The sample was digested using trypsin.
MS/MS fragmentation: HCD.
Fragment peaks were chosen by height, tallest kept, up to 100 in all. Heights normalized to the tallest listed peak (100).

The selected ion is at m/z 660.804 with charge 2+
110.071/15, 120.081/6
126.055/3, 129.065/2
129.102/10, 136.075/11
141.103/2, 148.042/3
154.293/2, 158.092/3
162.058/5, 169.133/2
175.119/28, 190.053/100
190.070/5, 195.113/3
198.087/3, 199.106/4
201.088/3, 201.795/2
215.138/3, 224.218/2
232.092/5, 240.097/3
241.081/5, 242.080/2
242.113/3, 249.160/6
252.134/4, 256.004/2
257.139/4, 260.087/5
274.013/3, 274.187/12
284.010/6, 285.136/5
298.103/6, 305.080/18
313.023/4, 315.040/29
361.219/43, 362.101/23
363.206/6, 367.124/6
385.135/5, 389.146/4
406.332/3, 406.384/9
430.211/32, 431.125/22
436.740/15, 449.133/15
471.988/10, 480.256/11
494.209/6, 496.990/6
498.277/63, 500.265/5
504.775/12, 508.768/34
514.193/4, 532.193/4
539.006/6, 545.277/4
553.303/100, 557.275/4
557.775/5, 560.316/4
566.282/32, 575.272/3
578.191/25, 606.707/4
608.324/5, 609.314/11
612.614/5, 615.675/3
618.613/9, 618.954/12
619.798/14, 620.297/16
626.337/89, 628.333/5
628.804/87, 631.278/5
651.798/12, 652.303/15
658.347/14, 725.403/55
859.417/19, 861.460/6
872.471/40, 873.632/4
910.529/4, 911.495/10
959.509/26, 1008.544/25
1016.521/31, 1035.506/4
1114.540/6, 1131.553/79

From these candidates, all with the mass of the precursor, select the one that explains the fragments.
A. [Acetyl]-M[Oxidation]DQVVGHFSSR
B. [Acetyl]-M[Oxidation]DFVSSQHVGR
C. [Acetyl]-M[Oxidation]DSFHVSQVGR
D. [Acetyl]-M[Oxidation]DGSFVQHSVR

The answer is D. b and y ions with a match: 8 for A, 7 for B, 7 for C and 19 for D.

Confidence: 0.99
Ion assignments: 110.071 is immonium H | 120.081 is immonium F | 158.092 is y1-NH3 | 162.058 is a1 | 175.119 is y1 | 190.053 is b1 | 241.081 is b2-CH4SO | 260.087 is int(DGS) | 274.187 is y2 | 298.103 is b3-CH4SO | 305.080 is b2 | 361.219 is y3 | 362.101 is b3 | 363.206 is y6²⁺ | 385.135 is b4-CH4SO | 431.125 is b4-H2O | 436.740 is y7²⁺ | 449.133 is b4 | 480.256 is y8²⁺ | 498.277 is y4 | 508.768 is y9²⁺ | 557.275 is y10-H2O²⁺ | 557.775 is y10-H2O²⁺ M+1 | 566.282 is y10²⁺ | 578.191 is b5-H2O | 608.324 is y5-H2O | 609.314 is y5-NH3 | 626.337 is y5 | 628.804 is p-CH4SO²⁺ | 651.798 is p-H2O²⁺ | 652.303 is p-H2O²⁺ M+1 | 725.403 is y6 | 872.471 is y7 | 959.509 is y8 | 1016.521 is y9 | 1131.553 is y10